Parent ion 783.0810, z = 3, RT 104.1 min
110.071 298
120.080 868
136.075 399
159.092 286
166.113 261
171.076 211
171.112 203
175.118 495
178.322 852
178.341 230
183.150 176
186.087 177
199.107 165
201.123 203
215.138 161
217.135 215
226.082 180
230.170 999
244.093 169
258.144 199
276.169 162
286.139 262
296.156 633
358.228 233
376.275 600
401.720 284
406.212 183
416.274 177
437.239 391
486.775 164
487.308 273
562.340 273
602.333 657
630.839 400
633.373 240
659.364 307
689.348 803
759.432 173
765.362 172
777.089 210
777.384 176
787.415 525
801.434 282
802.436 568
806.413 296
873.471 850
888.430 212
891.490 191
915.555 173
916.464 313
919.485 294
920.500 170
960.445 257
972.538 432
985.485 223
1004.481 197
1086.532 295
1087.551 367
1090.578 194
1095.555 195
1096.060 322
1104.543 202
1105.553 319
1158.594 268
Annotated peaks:
| m/z | ion |
|---|---|
| 175.118 | y1 |
| 166.113 | y2++ |
| 296.156 | y4++ |
| 1090.578 | y9 |
| 630.839 | y11++ |
| 358.228 | b1 |
| 689.348 | b4 |
| 802.436 | b5 |
| 873.471 | b6 |
| 972.538 | b7 |
| 1087.551 | b8 |
| 1158.594 | b9 |
| 960.445 | y8-NH3 |
| 777.089 | p-H2O+++ |
| 286.139 | AVN(deam) internal |
| 230.170 | intact tag |
Best candidate: (tmt)-QMAEIAVN(deam)AVLTVADMERR
Assignment confidence: 99%
Could also be: n/a
Modifications: a TMT 6/10/11-plex tag on the N-terminus and deamidation on N8; Formula: C96[13C]4H172N27[15N]O32S2; Theoretical neutral mass: 2346.2238 Da; Cleavages seen: 11 of 18; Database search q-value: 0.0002; Source protein: T-complex protein 1 subunit epsilon (CCT5, P48643); Protein's organism: Homo sapiens; Observed mass: 2346.221 Da

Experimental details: Source organism: Homo sapiens. Sample details: material: cultured cells. The digesting enzyme was trypsin. Instrument and fragmentation method: Orbitrap Fusion Lumos, HCD.